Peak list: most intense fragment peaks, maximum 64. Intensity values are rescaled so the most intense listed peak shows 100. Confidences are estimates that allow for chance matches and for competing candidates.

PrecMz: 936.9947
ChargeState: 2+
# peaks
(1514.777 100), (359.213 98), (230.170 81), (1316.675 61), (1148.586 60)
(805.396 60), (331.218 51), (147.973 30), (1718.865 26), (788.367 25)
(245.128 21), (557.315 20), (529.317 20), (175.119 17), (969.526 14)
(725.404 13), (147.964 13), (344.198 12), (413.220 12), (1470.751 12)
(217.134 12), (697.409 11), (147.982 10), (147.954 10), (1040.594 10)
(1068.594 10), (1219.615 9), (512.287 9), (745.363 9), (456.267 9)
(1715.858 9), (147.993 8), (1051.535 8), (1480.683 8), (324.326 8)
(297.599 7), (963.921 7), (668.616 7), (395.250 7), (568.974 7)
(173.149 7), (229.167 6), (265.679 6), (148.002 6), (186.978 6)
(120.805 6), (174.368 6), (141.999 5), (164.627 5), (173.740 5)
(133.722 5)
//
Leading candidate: (+229.16)-EPTPAPFVPFSGGGQR 99%
Calculated monoisotopic mass: 1871.9733 Da; Cleavages seen: 9 of 15; Neutral mass: 1871.975 Da; Residues whose order the peaks leave open: P9-Q15
Assigned peaks:
* 175.12 = y(1)
* 217.13 = PF-CO internal
* 230.17 = tag ion
* 245.13 = PF internal
* 331.22 = a(1)
* 344.20 = PFV internal
* 359.21 = b(1)
* 413.22 = PAPF internal
* 456.27 = b(2)
* 512.29 = PAPFV internal
* 529.32 = a(3)
* 557.32 = b(3)
* 697.41 = a(5)
* 725.40 = b(5)
* 788.37 = y(8)-NH3
* 805.40 = y(8)
* 969.53 = b(7)
* 1040.59 = a(8)
* 1051.54 = y(10)
* 1068.59 = b(8)
* 1148.59 = y(11)
* 1219.62 = y(12)
* 1316.68 = y(13)
* 1514.78 = y(15)

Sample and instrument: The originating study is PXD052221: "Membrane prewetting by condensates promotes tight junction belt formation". Sample organism: Canis lupus familiaris. The sample: strain: MDCK-II. Digestion was done with trypsin. Measurements were performed with Orbitrap Fusion Lumos as the instrument.